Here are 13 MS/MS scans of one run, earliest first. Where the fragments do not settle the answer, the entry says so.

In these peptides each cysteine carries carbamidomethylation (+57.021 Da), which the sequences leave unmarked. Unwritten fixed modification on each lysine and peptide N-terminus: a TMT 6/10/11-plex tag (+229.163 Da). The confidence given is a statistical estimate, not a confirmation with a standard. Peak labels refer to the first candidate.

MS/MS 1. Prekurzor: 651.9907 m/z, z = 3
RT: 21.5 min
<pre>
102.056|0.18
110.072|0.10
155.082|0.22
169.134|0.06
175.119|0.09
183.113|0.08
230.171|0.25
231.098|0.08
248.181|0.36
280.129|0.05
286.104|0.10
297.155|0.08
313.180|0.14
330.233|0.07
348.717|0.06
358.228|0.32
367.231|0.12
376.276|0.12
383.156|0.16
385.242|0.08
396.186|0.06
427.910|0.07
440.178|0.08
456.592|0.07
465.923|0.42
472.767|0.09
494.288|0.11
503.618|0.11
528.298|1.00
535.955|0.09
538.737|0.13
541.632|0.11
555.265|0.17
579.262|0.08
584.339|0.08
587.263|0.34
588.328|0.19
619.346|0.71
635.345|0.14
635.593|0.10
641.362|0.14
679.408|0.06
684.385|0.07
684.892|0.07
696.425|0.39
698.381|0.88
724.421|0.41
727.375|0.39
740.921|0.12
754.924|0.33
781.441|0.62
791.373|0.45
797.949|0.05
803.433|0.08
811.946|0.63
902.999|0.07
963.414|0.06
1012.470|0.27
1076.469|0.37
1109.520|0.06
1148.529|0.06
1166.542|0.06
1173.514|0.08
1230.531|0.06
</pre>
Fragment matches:
102.06  Imm-E
175.12  y1
230.17  tag ion
286.10  int. P(ox)GD
330.23  a2
358.23  b2
383.16  int. PP(ox)GD
396.19  y7^2+
528.30  b4
538.74  y10^2+
555.27  y11-64^2+
587.26  y11^2+
696.43  a6
724.42  b6
727.38  y7-64
781.44  b7
791.37  y7
963.41  y9
1012.47  y10-64
1076.47  y10
1109.52  y11-64
1166.54  y12-64
1173.51  y11
1230.53  y12
Likeliest peptide: GAP(ox)GPVGPP(ox)GDP(ox)GLM(ox)GER [0.40]

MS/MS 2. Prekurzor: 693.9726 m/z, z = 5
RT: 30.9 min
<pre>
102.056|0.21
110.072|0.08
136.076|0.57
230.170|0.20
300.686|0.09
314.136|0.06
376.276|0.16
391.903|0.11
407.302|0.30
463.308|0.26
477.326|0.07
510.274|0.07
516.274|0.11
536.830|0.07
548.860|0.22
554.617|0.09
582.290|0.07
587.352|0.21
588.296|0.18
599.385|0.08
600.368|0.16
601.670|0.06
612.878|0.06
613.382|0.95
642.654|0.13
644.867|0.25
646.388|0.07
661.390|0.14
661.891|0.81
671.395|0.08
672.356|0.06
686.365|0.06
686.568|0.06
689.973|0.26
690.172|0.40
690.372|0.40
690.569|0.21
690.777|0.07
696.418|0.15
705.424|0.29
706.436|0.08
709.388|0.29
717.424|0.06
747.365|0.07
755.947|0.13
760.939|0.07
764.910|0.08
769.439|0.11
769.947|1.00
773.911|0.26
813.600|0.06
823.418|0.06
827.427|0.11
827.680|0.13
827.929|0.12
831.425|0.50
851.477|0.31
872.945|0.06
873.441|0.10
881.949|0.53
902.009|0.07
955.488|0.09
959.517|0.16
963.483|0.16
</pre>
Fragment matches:
102.06  Imm-E
110.07  Imm-H
136.08  Imm-Y
230.17  tag ion
300.69  y3^2+
314.14  int. EPS
376.28  y1
391.90  y6^3+
407.30  b3^2+
463.31  y2
516.27  y9^3+
536.83  y5^2+
548.86  b6^2+
554.62  y10^3+
587.35  y6^2+
588.30  y11^3+
600.37  y3
613.38  b7^2+
642.65  y12^3+
644.87  y7^2+
689.97  parent-18^5+
690.17  parent-17^5+
690.37  parent-17^5+ isotope
690.57  parent-17^5+ 2nd isotope
696.42  b9-18^2+
705.42  b9^2+
709.39  y8^2+
760.94  b10-18^2+
764.91  y9-18^2+
769.95  b10^2+
773.91  y9^2+
813.60  b3
831.43  y10^2+
851.48  b11^2+
872.95  y11-18^2+
873.44  y11-17^2+
881.95  y11^2+
902.01  b12^2+
955.49  b19^3+
959.52  b13^2+
963.48  y12^2+
Likeliest peptide: LLKPGEEPSEYTDEEDTKDHSK selected as M+2 [0.99]
Modifications: only the fixed ones
Calculated monoisotopic mass: 3462.8177 Da
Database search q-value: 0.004
Protein's organism: Rattus norvegicus

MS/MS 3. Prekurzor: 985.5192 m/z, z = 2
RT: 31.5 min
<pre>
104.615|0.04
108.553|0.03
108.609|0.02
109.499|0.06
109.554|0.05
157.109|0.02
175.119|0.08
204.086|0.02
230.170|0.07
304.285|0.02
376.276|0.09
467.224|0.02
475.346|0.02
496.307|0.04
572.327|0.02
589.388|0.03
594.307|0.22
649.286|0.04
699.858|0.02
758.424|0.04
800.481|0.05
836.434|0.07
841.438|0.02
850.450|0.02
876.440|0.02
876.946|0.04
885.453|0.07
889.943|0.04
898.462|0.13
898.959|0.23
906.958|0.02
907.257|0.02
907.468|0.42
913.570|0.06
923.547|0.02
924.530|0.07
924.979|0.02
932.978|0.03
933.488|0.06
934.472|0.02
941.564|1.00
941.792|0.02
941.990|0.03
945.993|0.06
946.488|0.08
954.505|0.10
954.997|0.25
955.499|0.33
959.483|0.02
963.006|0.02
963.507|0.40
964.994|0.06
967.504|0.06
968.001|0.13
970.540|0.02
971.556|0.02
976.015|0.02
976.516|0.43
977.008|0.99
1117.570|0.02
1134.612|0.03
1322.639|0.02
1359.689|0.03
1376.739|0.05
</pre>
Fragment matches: none
Likeliest peptide: no reliable match

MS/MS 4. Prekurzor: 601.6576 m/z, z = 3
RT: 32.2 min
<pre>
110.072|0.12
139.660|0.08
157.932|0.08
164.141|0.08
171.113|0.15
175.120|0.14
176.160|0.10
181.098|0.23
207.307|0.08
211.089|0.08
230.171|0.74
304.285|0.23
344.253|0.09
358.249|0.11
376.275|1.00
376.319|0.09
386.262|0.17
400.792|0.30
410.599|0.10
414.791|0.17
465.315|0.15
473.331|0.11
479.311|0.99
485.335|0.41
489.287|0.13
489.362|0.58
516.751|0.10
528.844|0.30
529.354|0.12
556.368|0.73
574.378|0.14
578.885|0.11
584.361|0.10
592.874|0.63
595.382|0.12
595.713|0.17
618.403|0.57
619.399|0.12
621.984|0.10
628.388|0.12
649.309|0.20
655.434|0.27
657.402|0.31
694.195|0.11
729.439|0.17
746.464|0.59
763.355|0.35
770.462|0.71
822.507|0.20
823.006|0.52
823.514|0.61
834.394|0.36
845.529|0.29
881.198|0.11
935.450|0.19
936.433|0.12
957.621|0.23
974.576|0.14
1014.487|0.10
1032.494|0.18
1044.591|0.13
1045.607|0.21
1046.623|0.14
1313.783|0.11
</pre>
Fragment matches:
175.12  y1
230.17  tag ion
386.26  b2
485.34  b3
489.29  y5
516.75  y10^2+
556.37  b4
649.31  y6
655.43  b5
763.36  y7
770.46  b6
834.39  y8
935.45  y9
1014.49  y10-18
1032.49  y10
Likeliest peptide: GVVAVDPTANCGSGLR selected as M+1 [0.99]
Modifications: only the fixed ones
Calculated monoisotopic mass: 1800.9355 Da
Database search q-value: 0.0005
Protein's organism: Rattus norvegicus

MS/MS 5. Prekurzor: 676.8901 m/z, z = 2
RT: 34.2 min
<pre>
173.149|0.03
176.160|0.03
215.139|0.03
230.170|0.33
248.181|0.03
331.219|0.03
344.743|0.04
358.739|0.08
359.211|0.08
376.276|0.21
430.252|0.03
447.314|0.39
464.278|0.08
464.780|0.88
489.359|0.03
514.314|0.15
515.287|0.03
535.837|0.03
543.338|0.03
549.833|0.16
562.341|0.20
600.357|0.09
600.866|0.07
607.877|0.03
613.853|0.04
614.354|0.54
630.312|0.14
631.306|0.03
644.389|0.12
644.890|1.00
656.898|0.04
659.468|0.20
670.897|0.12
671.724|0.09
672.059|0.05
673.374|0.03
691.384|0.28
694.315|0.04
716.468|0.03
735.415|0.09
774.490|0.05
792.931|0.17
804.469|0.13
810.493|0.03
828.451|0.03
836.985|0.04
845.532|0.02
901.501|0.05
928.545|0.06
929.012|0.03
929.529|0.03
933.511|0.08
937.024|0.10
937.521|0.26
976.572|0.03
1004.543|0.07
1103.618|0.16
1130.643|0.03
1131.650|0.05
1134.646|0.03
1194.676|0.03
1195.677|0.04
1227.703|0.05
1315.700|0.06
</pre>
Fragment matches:
230.17  tag ion
376.28  y1
489.36  y2
515.29  b3-64
630.31  b4-64
644.89  parent-64^2+
659.47  y4
694.32  b4
774.49  y5
845.53  y6
976.57  y7
Likeliest peptide: M(ox)MAN(deam)GILK [0.85]
Modifications: oxidation on M1 and deamidation on N4
Calculated monoisotopic mass: 1351.7609 Da
Error: +3.5 ppm
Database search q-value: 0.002
Protein's organism: Rattus norvegicus

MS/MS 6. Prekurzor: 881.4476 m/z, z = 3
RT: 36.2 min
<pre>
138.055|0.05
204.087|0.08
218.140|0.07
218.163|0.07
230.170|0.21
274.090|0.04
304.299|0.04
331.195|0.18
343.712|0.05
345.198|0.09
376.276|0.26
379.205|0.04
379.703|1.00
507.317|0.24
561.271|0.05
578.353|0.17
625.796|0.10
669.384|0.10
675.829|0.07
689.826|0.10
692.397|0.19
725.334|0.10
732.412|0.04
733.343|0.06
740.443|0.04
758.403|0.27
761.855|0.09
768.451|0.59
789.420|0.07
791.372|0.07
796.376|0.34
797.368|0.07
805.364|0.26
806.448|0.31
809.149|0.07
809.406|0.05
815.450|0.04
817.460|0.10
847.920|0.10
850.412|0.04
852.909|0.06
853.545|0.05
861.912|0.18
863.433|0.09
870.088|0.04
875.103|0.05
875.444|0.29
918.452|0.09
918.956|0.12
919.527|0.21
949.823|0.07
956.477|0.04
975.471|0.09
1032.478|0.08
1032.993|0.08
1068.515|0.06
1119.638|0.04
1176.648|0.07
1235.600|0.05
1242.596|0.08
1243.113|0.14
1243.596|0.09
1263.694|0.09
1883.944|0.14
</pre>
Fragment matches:
230.17  tag ion
376.28  y1
379.70  b4^2+
507.32  y2
578.35  y3
625.80  b8^2+
689.83  b9^2+
692.40  y4
733.34  b10^2+
758.40  b4
761.86  b11^2+
789.42  y5-17
805.36  b12^2+
806.45  y5
852.91  b13-18^2+
861.91  b13^2+
875.10  parent-18^3+
875.44  parent-17^3+
918.45  b14^2+
918.96  b14^2+ isotope
919.53  y6
975.47  b6
1032.48  b16^2+
1119.64  y8
1176.65  y9
1263.69  y10
1883.94  y15
Likeliest peptide: QREN(deam)GCFQQSGSLLNNAMK selected as M+1 [0.80]; Q(deam)RENGCFQQSGSLLNNAMK selected as M+1 [0.05]

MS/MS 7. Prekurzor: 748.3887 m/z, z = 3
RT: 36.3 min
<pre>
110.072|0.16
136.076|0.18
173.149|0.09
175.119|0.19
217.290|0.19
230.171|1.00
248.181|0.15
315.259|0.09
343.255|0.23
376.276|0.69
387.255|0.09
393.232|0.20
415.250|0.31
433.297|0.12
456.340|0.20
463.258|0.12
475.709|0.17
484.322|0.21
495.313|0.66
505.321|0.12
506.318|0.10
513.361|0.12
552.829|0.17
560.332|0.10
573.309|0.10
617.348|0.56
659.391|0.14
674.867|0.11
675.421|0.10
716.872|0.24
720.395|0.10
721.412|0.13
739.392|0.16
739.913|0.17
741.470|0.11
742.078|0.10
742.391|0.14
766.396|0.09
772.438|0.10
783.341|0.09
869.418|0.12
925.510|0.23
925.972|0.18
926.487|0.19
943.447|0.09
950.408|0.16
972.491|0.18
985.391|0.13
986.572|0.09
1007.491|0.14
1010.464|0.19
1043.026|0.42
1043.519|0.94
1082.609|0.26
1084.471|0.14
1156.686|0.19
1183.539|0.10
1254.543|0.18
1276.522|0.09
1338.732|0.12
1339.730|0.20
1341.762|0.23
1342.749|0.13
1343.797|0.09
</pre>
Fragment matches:
136.08  Imm-Y
230.17  tag ion
376.28  y1
393.23  b1
484.32  y4^2+
506.32  b2
552.83  y5^2+
617.35  y6^2+
674.87  y7^2+
739.39  y8^2+
742.39  parent-18^3+
766.40  b4
869.42  y10^2+
925.97  y11^2+
1010.46  b6
1276.52  b8
Likeliest peptide: YLMEEDEDAYKK plus a sodium ion in place of a proton (+21.982 Da), site not determined [0.90]

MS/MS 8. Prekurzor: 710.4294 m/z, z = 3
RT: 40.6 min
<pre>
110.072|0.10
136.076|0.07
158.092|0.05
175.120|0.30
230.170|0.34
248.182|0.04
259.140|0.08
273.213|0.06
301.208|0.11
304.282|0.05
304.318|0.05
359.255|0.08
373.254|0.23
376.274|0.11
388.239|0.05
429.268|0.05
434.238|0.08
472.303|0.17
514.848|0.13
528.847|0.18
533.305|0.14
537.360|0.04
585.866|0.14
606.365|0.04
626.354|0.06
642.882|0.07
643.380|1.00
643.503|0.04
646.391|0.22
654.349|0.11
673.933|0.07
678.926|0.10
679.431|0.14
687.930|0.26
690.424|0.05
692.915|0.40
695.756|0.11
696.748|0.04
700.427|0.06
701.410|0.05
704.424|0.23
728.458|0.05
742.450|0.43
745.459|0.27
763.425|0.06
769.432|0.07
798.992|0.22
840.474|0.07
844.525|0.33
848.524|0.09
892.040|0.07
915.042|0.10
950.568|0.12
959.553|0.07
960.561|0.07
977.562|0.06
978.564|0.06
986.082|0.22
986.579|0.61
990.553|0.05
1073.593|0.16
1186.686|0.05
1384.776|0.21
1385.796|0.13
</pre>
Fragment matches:
158.09  y1-17
175.12  y1
230.17  tag ion
259.14  y2-17
273.21  a1
301.21  b1
373.25  b3^2+
388.24  b2
434.24  y4
472.30  b5^2+
528.85  b6^2+
533.31  y5
585.87  b7^2+
643.38  b8^2+
646.39  y6
692.92  b9^2+
704.42  parent-18^3+
742.45  b10^2+
745.46  y7
798.99  b11^2+
844.53  y8
848.52  b12^2+
892.04  b13^2+
915.04  y15^2+
959.55  y9
960.56  y9 isotope
1073.59  y10
1186.69  y11
1384.78  y13
Likeliest peptide: ASKPTLNDVVIVSATR [0.99]
Modifications: only the fixed ones
Calculated monoisotopic mass: 2128.2621 Da
Error: +2.0 ppm
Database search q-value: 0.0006
Protein's organism: Rattus norvegicus

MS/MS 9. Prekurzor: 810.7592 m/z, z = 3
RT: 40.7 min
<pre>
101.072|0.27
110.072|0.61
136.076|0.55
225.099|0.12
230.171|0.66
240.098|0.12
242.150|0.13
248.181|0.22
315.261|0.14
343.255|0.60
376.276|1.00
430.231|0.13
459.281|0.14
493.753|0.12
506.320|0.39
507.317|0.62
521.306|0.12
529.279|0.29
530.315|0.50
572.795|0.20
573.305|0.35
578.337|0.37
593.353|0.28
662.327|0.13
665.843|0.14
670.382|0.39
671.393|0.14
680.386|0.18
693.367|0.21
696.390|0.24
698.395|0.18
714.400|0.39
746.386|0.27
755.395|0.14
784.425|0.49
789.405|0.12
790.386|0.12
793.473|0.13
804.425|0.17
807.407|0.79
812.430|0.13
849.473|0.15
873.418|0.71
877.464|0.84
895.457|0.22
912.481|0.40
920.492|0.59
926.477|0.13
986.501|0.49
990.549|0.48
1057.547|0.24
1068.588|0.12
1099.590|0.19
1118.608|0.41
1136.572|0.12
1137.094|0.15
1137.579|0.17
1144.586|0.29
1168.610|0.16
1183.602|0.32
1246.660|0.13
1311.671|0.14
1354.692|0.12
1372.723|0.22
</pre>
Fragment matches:
110.07  Imm-H
225.10  int. SH
230.17  tag ion
376.28  y1
529.28  y7^2+
572.80  y8^2+
573.31  b3
578.34  y3
665.84  y10^2+
693.37  y4
746.39  b13-18^2+
755.40  b13^2+
789.41  y5-18
790.39  y5-17
804.43  parent-18^3+
807.41  y5
873.42  b7
920.49  y6
926.48  b16^2+
986.50  b8
1057.55  y7
1099.59  b9
1144.59  y8
1168.61  b10-18
1372.72  b12
Likeliest peptide: EVDAGGDLISVSHLNDSDK selected as M+1 [0.99]
Modifications: only the fixed ones
Calculated monoisotopic mass: 2428.2487 Da
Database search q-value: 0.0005
Protein's organism: Rattus norvegicus

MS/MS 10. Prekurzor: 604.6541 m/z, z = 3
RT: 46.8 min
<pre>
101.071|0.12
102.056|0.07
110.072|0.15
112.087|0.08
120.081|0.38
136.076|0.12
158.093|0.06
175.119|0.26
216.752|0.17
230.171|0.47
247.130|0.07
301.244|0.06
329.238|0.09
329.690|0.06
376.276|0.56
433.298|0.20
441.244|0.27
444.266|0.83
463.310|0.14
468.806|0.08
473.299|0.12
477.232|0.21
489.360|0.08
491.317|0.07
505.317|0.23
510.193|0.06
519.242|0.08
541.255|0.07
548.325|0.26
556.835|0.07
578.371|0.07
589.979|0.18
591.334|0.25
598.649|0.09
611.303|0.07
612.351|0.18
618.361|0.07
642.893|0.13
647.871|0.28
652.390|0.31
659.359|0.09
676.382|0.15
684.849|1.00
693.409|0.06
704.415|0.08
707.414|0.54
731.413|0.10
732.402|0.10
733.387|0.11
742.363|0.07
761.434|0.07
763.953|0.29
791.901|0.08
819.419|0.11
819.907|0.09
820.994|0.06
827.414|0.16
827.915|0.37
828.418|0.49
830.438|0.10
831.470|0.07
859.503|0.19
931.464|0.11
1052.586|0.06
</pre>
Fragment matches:
101.07  Imm-Q
112.09  Imm-R-17
120.08  Imm-F
158.09  y1-17
175.12  y1
230.17  tag ion
301.24  a1
329.24  b1
444.27  b2
510.19  int. FPQD(na)
591.33  b3
598.65  parent-18^3+
618.36  y6
684.85  y12^2+
742.36  y13^2+
859.50  y8
Likeliest peptide: VDFPQDQLATLTGR plus a sodium ion in place of a proton (+21.982 Da), site not determined [0.40]

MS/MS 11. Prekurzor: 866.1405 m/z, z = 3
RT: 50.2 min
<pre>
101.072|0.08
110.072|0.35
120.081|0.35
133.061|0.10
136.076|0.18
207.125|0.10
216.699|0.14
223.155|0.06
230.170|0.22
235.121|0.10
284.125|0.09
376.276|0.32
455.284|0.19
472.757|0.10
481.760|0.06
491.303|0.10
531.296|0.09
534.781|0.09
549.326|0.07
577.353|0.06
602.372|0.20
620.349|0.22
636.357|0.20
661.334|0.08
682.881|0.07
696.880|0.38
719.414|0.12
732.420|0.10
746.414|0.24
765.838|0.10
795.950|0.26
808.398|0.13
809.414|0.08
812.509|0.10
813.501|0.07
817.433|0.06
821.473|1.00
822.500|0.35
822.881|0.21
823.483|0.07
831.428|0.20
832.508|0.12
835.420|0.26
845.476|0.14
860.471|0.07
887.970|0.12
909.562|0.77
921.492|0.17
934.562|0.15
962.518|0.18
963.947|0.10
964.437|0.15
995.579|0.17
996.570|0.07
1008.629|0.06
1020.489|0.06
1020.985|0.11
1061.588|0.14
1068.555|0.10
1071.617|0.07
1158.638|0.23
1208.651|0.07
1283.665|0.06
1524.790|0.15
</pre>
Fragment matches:
101.07  Imm-Q
110.07  Imm-H
120.08  Imm-F
230.17  tag ion
376.28  y1
577.35  y3
661.33  b4
808.40  b5
821.47  y5
831.43  b12^2+
887.97  b13^2+
921.49  b6
934.56  y6
1068.56  b7
1071.62  y7
1524.79  b11
Likeliest peptide: TSQDFLFSQLQHLPFSNK selected as M+1 [0.99]
Modifications: only the fixed ones
Calculated monoisotopic mass: 2594.3899 Da
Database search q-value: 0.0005
Protein's organism: Rattus norvegicus

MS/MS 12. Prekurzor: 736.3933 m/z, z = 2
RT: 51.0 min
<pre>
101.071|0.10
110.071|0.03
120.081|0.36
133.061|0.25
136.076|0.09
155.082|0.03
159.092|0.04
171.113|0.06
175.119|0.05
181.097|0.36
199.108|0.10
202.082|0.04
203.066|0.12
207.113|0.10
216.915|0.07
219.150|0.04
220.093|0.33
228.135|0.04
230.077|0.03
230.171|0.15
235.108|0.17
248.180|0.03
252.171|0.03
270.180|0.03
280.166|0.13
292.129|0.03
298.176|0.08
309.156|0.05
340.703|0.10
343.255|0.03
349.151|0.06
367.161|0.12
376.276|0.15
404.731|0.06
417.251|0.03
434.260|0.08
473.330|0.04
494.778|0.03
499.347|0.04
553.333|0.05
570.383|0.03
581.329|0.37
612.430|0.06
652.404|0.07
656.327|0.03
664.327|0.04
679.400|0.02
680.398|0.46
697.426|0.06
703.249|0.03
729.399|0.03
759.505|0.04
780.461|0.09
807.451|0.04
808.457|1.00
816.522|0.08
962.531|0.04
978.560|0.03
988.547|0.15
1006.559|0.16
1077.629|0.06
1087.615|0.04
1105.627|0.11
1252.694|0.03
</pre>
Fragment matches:
101.07  Imm-Q
120.08  Imm-F
133.06  y1
171.11  int. PT-28
181.10  int. PT-18
199.11  int. PT
202.08  y2-18
203.07  y2-17
207.11  int. FS-28
220.09  y2
228.14  int. VQ
230.17  tag ion
235.11  int. FS
280.17  int. PTV-18
298.18  int. PTV
349.15  y3-18
367.16  y3
434.26  b2
553.33  a3
581.33  b3
652.40  a4
664.33  y6
680.40  b4
780.46  a5
808.46  b5
978.56  a7
988.55  b7-18
1006.56  b7
1077.63  a8
1087.62  b8-18
1105.63  b8
1252.69  b9
Likeliest peptide: GFFVQPTVFSN [0.99]
Modifications: only the fixed ones
Calculated monoisotopic mass: 1470.7710 Da
Error: +0.7 ppm
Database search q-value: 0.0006

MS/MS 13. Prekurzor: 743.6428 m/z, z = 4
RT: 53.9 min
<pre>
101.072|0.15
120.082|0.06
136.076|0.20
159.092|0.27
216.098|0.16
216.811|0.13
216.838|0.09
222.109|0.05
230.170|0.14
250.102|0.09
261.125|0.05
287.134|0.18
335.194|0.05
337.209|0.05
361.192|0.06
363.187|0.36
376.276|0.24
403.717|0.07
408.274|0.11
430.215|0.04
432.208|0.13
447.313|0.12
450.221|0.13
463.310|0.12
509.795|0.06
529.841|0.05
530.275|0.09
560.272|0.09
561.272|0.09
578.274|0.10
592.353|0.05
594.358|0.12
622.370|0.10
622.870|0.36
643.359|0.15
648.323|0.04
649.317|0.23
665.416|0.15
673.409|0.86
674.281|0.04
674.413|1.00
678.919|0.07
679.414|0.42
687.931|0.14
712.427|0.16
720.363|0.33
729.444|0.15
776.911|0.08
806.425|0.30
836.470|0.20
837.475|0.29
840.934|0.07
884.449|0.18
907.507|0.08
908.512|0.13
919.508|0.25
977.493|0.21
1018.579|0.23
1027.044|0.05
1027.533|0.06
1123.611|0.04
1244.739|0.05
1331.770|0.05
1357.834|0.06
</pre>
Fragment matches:
101.07  Imm-Q
136.08  Imm-Y
159.09  Imm-W
230.17  tag ion
376.28  y1
463.31  y2
530.28  b3
592.35  y3
643.36  b4
720.36  y11^2+
776.91  y12^2+
806.43  b5
840.93  y13^2+
884.45  y14^2+
919.51  b6
977.49  y15^2+
1018.58  b7
Likeliest peptide: GNEIYLVWSQLPSLQGVDEESK + a sodium ion in place of a proton (+21.982 Da) (site open) [0.90]
Protein's organism: Rattus norvegicus

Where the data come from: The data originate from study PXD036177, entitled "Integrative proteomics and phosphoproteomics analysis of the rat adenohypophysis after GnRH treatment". Species of origin: Rattus norvegicus. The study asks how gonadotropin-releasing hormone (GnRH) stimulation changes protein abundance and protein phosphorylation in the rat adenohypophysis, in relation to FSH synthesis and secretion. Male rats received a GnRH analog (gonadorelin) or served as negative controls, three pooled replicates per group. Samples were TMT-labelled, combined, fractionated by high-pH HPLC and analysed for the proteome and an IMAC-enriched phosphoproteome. Conditions of this sample: material: adenohypophysis; multiplexed conditions: negative control and GnRH (gonadorelin) treated. Proteins were cut into peptides with trypsin. Acquired on Q Exactive HF with HCD.